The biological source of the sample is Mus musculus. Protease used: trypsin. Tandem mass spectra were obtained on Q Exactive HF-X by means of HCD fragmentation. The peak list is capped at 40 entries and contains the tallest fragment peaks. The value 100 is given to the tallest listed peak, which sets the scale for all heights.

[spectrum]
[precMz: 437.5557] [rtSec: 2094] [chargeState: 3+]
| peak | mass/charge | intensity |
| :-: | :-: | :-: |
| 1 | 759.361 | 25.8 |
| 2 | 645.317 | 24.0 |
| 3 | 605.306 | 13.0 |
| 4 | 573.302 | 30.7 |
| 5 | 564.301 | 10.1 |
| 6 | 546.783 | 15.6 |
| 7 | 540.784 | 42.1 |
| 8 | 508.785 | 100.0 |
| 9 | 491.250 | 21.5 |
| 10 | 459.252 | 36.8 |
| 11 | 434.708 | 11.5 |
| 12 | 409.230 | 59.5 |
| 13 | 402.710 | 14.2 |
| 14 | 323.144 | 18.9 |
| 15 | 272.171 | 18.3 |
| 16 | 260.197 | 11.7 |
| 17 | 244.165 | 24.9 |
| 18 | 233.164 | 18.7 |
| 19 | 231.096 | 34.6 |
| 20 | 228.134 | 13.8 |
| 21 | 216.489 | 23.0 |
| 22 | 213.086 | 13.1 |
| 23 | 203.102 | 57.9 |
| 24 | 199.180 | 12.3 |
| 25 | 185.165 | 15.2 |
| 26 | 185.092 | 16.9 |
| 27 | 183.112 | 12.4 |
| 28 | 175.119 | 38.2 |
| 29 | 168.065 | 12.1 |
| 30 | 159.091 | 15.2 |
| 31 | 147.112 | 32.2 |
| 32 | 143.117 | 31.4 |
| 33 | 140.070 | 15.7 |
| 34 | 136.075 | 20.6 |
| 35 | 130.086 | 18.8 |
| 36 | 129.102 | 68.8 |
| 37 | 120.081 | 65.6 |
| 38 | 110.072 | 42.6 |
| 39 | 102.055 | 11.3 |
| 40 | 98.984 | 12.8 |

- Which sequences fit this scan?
  TEVLM[Oxidation]ENFRR (99%)

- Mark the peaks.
  Imm-E (102.055) | Imm-F (120.081) | y1 (175.119) | a2 (203.102) | b2-H2O (213.086) | b2 (231.096) | y6-CH4SO++ (402.710) | y6++ (434.708) | y7-CH4SO++ (459.252) | y7++ (491.250) | y8-CH4SO++ (508.785) | y8++ (540.784) | y9++ (605.306)

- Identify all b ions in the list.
  b2.

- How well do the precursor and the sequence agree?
  The calculated value is m/z 437.5556, and the resulting error is +0.3 ppm.

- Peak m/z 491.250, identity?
  Peak at m/z 491.250, assigned y7++: the last 7 residues (LMENFRR), charge 2+.

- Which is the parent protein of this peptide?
  RuvB-like 1 (Ruvbl1, P60122), residues 109 to 118.